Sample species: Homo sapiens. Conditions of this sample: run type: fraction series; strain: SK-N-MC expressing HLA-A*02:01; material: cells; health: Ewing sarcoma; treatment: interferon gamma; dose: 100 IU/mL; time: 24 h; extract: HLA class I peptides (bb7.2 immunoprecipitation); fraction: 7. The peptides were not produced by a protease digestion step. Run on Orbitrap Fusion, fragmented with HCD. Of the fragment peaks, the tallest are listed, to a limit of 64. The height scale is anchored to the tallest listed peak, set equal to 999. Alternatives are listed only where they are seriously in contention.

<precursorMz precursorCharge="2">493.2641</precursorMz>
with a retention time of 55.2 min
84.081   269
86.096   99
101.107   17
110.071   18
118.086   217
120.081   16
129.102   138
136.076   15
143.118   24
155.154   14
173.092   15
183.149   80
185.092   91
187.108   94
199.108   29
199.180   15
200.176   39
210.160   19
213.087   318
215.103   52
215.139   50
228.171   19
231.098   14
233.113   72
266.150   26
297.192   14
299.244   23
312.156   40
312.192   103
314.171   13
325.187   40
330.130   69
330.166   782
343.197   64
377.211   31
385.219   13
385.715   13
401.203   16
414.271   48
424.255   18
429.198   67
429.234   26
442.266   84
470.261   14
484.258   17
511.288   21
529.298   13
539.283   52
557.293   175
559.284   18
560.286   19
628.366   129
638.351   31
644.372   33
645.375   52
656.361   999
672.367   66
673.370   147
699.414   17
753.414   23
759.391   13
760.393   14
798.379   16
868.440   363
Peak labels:
y1+ +V	118.086
y2+ +D	233.113
y3+ +P	330.166
y4+ +V	429.234
b2+ +KV	228.171
b3+ +D	343.197
b4+ +V	442.266
b5+ +D	557.293
b6+ +V	656.361
b7+ +P	753.414
b7++	377.211
b8+ +D	868.440
y2-H2O+	215.103
y3-H2O+	312.156
b2-H2O+	210.160
b3-H2O+	325.187
b4-H2O+	424.255
b5-H2O+	539.283
b6-H2O+	638.351
a1+	101.107
a2+	200.176
a4+	414.271
a5+	529.298
a6+	628.366
parent-H2O++	484.258
internal PD-CO	185.092
internal PD	213.087
internal VDV	314.171
internal DVD	330.130
internal VDVD	429.198
immonium K-NH3	84.081
Top candidate: KVDVDVPDV (prob. 99%)
Modifications: none | Error: +0.9 ppm | Explained intensity: 77% | From protein: Neuroblast differentiation-associated protein AHNAK (AHNAK, Q09666) | Organism: Homo sapiens | Precursor neutral mass: 984.514 Da | Order not shown by the fragments: K1-V2